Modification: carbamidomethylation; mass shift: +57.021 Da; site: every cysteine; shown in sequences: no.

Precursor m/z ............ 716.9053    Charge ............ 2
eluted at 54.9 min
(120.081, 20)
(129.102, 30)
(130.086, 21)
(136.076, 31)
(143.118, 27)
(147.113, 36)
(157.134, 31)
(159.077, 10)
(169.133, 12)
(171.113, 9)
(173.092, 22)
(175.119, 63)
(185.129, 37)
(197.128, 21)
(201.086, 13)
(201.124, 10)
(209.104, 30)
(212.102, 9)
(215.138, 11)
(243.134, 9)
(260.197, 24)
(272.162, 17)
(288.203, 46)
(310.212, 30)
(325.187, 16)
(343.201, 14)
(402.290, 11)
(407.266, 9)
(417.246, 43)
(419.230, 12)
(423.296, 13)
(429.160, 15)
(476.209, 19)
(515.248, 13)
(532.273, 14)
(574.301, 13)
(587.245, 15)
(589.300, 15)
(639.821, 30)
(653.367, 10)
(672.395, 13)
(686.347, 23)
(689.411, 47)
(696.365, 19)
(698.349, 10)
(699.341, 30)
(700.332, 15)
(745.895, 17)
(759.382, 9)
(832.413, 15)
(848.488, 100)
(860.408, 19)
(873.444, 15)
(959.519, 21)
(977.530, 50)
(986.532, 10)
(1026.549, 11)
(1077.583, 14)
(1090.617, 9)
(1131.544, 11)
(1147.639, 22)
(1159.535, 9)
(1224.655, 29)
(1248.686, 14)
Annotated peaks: y1 +K (147.113), y2 +L (260.197), y7 (848.488), y8 +E (977.530), y9 +I (1090.617), y10 +G (1147.639), y11 +T (1248.686), b2 +LA (185.129), b4 +TG (343.201), y1-H2O (129.102), y1-NH3 (130.086), y8-H2O (959.519), b4-H2O (325.187), a2 (157.134), int. TGI (272.162), int. PTNYI (589.300), Y immonium (136.076)
Candidates:
  LATGIEPTNYILK - near certain, 99%
PTMs: none; Elemental formula: C66H109N15O20; Monoisotopic mass: 1431.7973 Da; Error: -0.9 ppm; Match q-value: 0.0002; Precursor neutral mass: 1431.796 Da

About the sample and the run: Digested with trypsin. Spectra were acquired by HCD fragmentation; the instrument was Orbitrap Exploris 480.